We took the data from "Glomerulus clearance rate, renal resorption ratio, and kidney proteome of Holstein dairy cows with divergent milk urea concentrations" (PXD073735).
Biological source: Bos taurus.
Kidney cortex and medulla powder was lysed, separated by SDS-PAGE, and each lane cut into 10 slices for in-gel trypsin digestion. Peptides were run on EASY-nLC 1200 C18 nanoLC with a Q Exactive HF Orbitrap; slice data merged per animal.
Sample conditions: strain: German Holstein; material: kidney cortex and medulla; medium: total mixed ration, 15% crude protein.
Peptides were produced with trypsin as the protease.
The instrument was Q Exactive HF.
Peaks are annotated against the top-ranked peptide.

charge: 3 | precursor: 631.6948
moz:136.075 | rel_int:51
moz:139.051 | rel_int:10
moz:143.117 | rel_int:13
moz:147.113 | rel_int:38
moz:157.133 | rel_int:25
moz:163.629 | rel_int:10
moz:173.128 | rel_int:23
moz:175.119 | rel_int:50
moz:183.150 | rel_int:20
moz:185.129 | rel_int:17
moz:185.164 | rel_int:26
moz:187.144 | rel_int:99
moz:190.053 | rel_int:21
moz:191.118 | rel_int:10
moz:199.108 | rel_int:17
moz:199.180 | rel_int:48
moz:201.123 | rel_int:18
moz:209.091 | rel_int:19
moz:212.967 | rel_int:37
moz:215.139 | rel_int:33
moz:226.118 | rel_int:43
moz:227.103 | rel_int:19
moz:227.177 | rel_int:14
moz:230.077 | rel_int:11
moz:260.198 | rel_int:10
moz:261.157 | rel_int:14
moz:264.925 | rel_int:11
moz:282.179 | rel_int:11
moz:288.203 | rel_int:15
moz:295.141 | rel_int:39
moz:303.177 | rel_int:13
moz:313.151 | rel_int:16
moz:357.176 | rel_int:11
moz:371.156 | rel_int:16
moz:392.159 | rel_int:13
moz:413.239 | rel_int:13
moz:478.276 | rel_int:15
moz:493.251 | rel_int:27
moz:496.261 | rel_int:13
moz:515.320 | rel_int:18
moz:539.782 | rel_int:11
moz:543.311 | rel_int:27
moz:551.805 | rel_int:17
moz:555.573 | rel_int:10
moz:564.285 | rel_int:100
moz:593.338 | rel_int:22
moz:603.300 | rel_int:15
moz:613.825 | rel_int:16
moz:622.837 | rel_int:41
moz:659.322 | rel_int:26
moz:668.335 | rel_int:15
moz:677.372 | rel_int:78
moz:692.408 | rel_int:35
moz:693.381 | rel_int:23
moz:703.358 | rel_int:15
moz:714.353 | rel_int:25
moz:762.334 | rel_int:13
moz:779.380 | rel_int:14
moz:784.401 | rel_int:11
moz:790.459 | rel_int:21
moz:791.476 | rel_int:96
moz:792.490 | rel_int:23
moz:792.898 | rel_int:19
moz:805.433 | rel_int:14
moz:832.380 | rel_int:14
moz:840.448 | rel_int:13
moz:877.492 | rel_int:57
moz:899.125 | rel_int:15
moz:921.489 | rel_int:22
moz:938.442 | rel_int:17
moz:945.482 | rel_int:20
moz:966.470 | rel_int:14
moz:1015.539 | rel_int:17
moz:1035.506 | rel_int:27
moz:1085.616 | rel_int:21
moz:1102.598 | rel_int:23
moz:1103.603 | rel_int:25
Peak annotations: 175.119 (y1+) | 187.144 (a2+) | 215.139 (b2+) | 295.141 (internal PQS-H2O) | 303.177 (y2+) | 313.151 (internal PQS) | 478.276 (internal LQHV) | 493.251 (y3+) | 543.311 (b10-H2O++) | 551.805 (y9++) | 564.285 (y4+) | 593.338 (b5+) | 677.372 (y5+) | 692.408 (b6+) | 790.459 (y6+) | 791.476 (b7+) | 877.492 (y7+) | 1085.616 (b10-H2O+) | 1102.598 (y9+) | 1103.603 (y9+ 13C)
Best match: TLLQHVVPQSLLAW[Trp->Kynurenin]QR
Reliability: 0.90
Chemical formula: C86H141N25O23 | Calculated monoisotopic mass: 1892.0632 Da | Error: -0.3 ppm | Intensity explained: 43% | Bonds covered: 11 of 15 | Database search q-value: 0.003 | Source protein: Phospholipase B-like 1 (PLBD1, Q9GL30) | Observed mass: 1892.063 Da